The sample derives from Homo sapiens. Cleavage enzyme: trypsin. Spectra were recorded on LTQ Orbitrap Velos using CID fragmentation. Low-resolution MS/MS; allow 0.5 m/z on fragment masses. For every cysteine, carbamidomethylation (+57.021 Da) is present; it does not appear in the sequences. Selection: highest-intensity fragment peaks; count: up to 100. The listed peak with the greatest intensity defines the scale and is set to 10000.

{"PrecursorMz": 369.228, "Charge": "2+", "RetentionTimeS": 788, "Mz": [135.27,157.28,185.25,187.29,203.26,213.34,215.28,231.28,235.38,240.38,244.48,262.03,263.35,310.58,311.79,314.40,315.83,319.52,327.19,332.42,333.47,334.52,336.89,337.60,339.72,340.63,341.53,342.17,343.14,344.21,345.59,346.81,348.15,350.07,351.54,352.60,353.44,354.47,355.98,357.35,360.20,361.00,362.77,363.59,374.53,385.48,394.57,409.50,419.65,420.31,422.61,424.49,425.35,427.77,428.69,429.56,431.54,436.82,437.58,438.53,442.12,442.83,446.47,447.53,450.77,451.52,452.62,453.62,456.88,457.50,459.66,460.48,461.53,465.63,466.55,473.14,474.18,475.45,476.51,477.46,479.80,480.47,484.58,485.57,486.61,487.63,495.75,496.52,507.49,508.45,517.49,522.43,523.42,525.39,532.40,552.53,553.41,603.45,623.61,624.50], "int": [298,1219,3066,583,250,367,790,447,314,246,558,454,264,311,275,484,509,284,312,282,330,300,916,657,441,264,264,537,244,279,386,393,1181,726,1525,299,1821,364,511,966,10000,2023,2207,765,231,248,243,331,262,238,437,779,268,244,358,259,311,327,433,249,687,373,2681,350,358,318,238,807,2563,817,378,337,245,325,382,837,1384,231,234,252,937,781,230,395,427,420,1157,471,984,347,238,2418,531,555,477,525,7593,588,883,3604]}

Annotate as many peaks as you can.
[(360.20, "parent-H2O++"), (553.41, "y5"), (624.50, "y6"), (185.25, "b2"), (353.44, "y3"), (157.28, "a2"), (354.47, "y3 isotope")]

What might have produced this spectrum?
- IAEALSK[Label:13C(6)] (90%)